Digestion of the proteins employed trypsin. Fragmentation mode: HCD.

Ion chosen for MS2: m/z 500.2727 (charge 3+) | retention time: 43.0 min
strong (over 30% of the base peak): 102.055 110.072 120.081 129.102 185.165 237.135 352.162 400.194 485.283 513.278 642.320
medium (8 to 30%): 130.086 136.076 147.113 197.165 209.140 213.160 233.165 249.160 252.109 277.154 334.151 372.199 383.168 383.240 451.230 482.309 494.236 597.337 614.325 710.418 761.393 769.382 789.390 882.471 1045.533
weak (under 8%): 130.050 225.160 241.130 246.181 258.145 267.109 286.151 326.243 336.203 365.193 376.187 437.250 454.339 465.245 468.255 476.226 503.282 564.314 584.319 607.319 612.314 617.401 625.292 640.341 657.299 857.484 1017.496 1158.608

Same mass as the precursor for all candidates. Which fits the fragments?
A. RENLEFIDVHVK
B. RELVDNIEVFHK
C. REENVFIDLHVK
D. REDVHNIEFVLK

Answer: A, RENLEFIDVHVK. Matched b and y ion counts: 13 for A, 2 for B, 4 for C and 2 for D.

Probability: 0.99
Interpreted peaks: 120.081 (imm. F), 129.102 (y1-H2O), 642.320 (b5), 110.072 (imm. H), 485.283 (a4), 400.194 (b3), 513.278 (b4), 102.055 (imm. E), 352.162 (int(DVH)), 237.135 (int(VH)), 614.325 (a5), 597.337 (y5), 383.240 (y3), 130.086 (y1-NH3), 789.390 (b6), 147.113 (y1), 209.140 (int(VH-CO)), 761.393 (a6), 482.309 (y4), 710.418 (y6), 451.230 (int(DVHV)), 372.199 (a3), 383.168 (b3-NH3), 246.181 (y2), 336.203 (int(VHV)), 857.484 (y7), 465.245 (int(IDVH)), 286.151 (b2), 376.187 (int(FID)), 1017.496 (b8), 625.292 (b5-NH3)